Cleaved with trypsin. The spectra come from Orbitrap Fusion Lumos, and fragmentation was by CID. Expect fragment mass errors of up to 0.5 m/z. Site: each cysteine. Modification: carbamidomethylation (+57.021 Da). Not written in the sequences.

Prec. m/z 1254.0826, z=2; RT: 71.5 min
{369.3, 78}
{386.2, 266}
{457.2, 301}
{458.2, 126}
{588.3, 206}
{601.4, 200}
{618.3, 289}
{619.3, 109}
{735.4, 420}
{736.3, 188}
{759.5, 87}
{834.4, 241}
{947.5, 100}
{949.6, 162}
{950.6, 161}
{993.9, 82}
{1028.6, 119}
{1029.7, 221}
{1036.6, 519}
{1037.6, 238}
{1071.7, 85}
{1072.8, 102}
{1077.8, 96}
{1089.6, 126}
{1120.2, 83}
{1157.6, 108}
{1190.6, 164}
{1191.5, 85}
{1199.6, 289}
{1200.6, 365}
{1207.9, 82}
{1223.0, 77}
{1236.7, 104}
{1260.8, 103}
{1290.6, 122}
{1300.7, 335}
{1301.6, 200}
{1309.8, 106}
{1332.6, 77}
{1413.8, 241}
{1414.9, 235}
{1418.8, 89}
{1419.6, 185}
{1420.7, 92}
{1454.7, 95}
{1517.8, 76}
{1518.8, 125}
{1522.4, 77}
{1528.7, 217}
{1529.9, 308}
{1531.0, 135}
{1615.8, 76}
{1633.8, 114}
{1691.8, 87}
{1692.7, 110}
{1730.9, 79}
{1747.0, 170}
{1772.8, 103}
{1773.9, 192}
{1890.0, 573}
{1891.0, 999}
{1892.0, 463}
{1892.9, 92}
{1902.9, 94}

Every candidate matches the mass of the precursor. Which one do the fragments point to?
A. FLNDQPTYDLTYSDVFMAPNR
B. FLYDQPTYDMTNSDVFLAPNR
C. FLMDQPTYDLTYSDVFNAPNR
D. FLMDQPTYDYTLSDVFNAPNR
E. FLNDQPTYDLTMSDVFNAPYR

A.

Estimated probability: 99%
Explained peaks:
1890.0  y16+
1036.6  y9+
735.4  y6+
1300.7  y11+
457.2  y4+
1199.6  y10+
618.3  b5+
386.2  y3+
834.4  y7+
1413.8  y12+
1037.6  y9+ M+1
1414.9  y12+ M+1
1528.7  y13+
588.3  y5+
1301.6  y11+ M+1
601.4  b5-NH3+
736.3  y6+ M+1
1190.6  b10-NH3+
949.6  y8+
458.2  y4+ M+1
1290.6  b11-H2O+
1692.7  y14+ M+1
619.3  b5+ M+1
1772.8  b15+
1454.7  b12-NH3+
1902.9  b16-NH3+
1691.8  y14+
1191.5  b10-NH3+ M+1
369.3  y3-NH3+